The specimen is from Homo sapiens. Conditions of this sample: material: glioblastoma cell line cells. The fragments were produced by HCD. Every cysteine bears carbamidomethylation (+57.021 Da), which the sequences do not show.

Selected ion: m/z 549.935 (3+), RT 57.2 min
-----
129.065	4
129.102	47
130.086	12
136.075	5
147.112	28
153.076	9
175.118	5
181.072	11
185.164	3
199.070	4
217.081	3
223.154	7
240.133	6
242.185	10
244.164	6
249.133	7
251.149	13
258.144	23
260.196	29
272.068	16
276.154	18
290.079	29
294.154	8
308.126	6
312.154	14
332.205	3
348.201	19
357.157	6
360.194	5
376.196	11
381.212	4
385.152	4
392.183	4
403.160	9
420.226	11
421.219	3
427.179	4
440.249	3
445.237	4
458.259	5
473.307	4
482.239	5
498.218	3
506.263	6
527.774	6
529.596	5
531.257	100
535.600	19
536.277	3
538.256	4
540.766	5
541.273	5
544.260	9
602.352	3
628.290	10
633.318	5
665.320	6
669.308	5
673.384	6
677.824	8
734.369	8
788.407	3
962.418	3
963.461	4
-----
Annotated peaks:
147.11 y1
276.15 y2
633.32 y5
381.21 y6 2+
963.46 y8
482.24 y8 2+
628.29 y10 2+
677.82 y11 2+
734.37 y12 2+
181.07 b1
294.15 b2
129.10 y1-H2O
130.09 y1-NH3
258.14 y2-H2O
669.31 y11-NH3 2+
153.08 a1
544.26 precursor-NH3 3+
136.08 imm(Y)
Candidate peptides:
1. (carb)-HLVYESDKNKDEK, 99%
Elemental formula: C70H110N20O26
Intensity explained: 34%
Organism: Homo sapiens
Stretches of unproven order: Y4-E5, S6-D7, N9-D11